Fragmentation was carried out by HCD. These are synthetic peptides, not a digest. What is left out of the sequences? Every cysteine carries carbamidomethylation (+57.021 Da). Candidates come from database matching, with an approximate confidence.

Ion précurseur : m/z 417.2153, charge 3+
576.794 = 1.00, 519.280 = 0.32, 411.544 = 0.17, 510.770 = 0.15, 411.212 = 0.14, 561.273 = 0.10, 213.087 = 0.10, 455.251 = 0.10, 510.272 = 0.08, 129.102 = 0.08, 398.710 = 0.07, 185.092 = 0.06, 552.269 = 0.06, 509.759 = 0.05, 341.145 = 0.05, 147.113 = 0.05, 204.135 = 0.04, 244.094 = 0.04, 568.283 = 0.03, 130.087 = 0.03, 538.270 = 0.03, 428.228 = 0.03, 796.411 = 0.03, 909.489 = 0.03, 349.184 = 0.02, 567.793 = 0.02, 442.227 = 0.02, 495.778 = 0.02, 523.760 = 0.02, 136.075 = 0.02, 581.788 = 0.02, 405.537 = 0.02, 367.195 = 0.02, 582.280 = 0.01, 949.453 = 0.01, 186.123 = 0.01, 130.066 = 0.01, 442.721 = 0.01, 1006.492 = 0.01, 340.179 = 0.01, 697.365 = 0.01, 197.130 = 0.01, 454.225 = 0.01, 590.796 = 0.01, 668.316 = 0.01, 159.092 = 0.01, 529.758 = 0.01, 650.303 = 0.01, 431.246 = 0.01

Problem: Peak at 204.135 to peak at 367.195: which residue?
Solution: Gap 163.060: tyrosine (Y), residue mass 163.063.

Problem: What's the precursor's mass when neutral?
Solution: The m/z less the proton mass (1.00728), all multiplied by 3, is 1248.624 Da.

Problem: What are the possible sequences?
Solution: PDQISRWYGK
Confidence: 99%
Could also be: none

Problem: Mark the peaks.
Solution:
ion	m/z
y1	147.113
y2	204.135
y3	367.195
y6	796.411
y6(2+)	398.710
y7	909.489
y7(2+)	455.251
y8(2+)	519.280
y9(2+)	576.794
b2	213.087
b3	341.145
b4	454.225
b6	697.365
b6(2+)	349.184
b7(2+)	442.227
b8(2+)	523.760
b9(2+)	552.269
y1-H2O	129.102
y1-NH3	130.087
y2-H2O	186.123
y8-H2O(2+)	510.272
y8-NH3(2+)	510.770
y9-H2O(2+)	567.793
y9-NH3(2+)	568.283
b6-H2O(2+)	340.179
a2	185.092
precursor-H2O(3+)	411.212
precursor-NH3(3+)	411.544
internal DQ	244.094
imm. Y	136.075
imm. W	159.092